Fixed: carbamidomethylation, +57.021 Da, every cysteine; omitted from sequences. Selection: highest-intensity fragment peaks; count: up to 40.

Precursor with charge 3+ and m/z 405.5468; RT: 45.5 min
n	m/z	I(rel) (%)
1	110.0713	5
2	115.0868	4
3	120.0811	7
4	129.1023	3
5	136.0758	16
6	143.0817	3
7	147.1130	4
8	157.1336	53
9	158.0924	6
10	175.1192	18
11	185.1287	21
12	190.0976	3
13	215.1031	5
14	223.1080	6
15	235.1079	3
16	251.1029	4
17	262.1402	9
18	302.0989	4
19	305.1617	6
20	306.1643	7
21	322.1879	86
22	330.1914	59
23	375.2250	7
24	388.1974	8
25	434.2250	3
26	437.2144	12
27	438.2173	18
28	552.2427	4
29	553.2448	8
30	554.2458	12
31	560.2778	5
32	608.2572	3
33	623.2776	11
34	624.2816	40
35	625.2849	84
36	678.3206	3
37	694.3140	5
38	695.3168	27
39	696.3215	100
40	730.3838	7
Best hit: YALHGIAEQGR
Chance of being right: 0.90
Elemental formula: C53H83N17O16
Precursor mass error: -1.5 ppm
Intensity explained: 9%
Backbone bonds with an ion: 5 of 10
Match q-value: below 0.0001
Species: Mycobacterium tuberculosis
Residues the ladder does not order: Y1-A2, G5-I6, A7-G10
Matched peaks: 110.0713 [immonium H] | 136.0758 [immonium Y] | 158.0924 [y1-NH3] | 175.1192 [y1] | 235.1079 [b2] | 434.2250 [y8^2+] | 560.2778 [y5] | 730.3838 [y7]
Likely interfering peptide: LAADDFR [z=2] - 185.1287 [b2] | 322.1879 [y2] | 437.2144 [y3] | 552.2427 [y4] | 623.2776 [y5] | 694.3140 [y6]

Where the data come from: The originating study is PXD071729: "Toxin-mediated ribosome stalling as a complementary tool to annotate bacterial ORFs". The sample comes from Mycobacterium tuberculosis H37Rv. Digestion protease: trypsin. Measurements were performed with Orbitrap Eclipse as the instrument.